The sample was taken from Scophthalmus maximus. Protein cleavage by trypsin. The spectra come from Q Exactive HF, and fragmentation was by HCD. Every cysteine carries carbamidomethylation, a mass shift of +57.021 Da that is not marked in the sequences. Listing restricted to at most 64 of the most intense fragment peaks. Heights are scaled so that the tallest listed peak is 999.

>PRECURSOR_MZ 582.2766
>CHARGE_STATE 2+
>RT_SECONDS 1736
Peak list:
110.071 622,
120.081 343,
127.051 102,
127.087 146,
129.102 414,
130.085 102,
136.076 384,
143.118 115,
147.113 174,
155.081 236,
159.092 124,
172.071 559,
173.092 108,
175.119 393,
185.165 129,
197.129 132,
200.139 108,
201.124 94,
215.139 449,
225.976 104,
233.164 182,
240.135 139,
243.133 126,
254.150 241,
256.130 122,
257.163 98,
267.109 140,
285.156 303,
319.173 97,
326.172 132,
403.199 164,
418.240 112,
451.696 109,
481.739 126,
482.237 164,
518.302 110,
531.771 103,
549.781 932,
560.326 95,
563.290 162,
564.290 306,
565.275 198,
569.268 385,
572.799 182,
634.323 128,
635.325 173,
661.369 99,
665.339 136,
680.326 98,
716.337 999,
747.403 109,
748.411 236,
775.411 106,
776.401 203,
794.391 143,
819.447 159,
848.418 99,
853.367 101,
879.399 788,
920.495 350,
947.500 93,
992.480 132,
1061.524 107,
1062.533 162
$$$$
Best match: GNLYFSYGSR
Posterior probability: 99%
Lower-ranked matches: n/a
Theoretical neutral mass: 1162.5407 Da | Precursor error: -1.8 ppm | Intensity explained: 33% | Backbone bonds with an ion: 7 of 9 | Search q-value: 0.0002
Labelled peaks: 120.081 (imm F), 136.076 (imm Y), 172.071 (b2+), 175.119 (y1+), 257.163 (a3+), 285.156 (b3+), 319.173 (y3+), 482.237 (y4+), 569.268 (y5+), 716.337 (y6+), 879.399 (y7+), 992.480 (y8+)